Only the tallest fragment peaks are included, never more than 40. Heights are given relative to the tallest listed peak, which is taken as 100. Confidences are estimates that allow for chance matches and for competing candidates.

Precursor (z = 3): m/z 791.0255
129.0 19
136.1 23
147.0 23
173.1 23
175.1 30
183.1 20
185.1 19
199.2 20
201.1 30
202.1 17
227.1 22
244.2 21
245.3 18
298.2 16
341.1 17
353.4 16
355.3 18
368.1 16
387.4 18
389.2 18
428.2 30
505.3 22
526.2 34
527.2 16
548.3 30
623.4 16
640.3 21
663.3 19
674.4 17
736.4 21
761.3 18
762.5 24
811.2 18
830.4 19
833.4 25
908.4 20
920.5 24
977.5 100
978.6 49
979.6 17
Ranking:
- RSS[Phospho]DPLGDTASNLGSAVDELMR, probability 50%
- RS[Phospho]SDPLGDTASNLGSAVDELMR, probability 45%
Protein: E3 ubiquitin-protein ligase HUWE1 (Huwe1, Q7TMY8)
Position in protein: 647-668
Protein's organism: Mus musculus
Precursor neutral mass: 2370.055 Da
Explained peaks for the leading candidate:
129.0 19 ?
136.1 23 ?
147.0 23 ?
173.1 23 ?
175.1 30 y1
183.1 20 ?
185.1 19 ?
199.2 20 ?
201.1 30 ?
202.1 17 ?
227.1 22 b2-NH3
244.2 21 b2
245.3 18 ?
298.2 16 ?
341.1 17 ?
353.4 16 ?
355.3 18 ?
368.1 16 ?
387.4 18 ?
389.2 18 ?
428.2 30 b4-H3PO4
505.3 22 b9²⁺
526.2 34 b4
527.2 16 b4 M+1
548.3 30 y4
623.4 16 b5
640.3 21 ?
663.3 19 y5
674.4 17 ?
736.4 21 b6
761.3 18 ?
762.5 24 y6
811.2 18 ?
830.4 19 ?
833.4 25 y7
908.4 20 b8
920.5 24 y8
977.5 100 y9
978.6 49 y9 M+1
979.6 17 ?

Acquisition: Species of origin: Mus musculus. Spectra were acquired on Orbitrap Fusion Lumos. Fragments were measured at unit resolution, so match them within 0.5 m/z.